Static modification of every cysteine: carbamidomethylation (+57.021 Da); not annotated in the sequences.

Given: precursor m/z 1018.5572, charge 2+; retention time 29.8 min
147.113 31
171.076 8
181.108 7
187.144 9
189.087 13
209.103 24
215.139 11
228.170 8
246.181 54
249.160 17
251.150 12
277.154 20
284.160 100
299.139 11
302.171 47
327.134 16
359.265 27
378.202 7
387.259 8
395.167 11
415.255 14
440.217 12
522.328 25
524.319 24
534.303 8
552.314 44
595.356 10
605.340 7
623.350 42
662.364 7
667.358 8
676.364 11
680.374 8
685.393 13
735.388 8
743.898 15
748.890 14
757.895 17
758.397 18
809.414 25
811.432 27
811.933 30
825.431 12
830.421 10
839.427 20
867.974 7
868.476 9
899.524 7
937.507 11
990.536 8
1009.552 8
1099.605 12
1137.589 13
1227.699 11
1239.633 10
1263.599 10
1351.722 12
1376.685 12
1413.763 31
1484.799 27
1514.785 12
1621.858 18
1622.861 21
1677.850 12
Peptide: STLIHAGEKAETLYYIVK
Estimated probability: 99%
Alternative assignments: nothing close
Mass error: +0.4 ppm; Matched intensity: 94%; Bonds covered: 14 of 17; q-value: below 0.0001; Protein's organism: Aliivibrio salmonicida
Assignments:
ion	m/z
y1	147.113
b2-H2O	171.076
int(HA-CO)	181.108
int(TL-CO)	187.144
b2	189.087
int(HA)	209.103
int(TL)	215.139
y2-H2O	228.170
y2	246.181
int(LY-CO)	249.160
int(IH)	251.150
int(LY)	277.154
b3-H2O	284.160
int(YY-CO)	299.139
b3	302.171
int(YY)	327.134
y3	359.265
int(TLY)	378.202
a4	387.259
int(HAGE)	395.167
b4	415.255
int(LYY)	440.217
y4	522.328
a5	524.319
b5-H2O	534.303
b5	552.314
a6	595.356
b6-H2O	605.340
b6	623.350
b7-H2O	662.364
b13-H2O 2+	667.358
b13 2+	676.364
b7	680.374
y5	685.393
b14-H2O 2+	748.890
b14 2+	757.895
b14 2+ isotope	758.397
b8	809.414
y14 2+	811.432
y14 2+ isotope	811.933
b15-H2O 2+	830.421
b15 2+	839.427
y15 2+	867.974
y15 2+ isotope	868.476
y7	899.524
b9	937.507
b10-H2O	990.536
prec-H2O 2+	1009.552
y9	1099.605
b11	1137.589
y10	1227.699
b13	1351.722
y12	1413.763
y13	1484.799
b14	1514.785
y14	1621.858
y14 isotope	1622.861
b15	1677.850

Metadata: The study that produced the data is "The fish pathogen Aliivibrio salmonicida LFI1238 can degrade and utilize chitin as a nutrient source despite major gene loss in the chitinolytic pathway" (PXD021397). Species of origin: Aliivibrio salmonicida LFI1238. Proteolytic enzyme: trypsin. How were the spectra acquired? On Q Exactive, using HCD.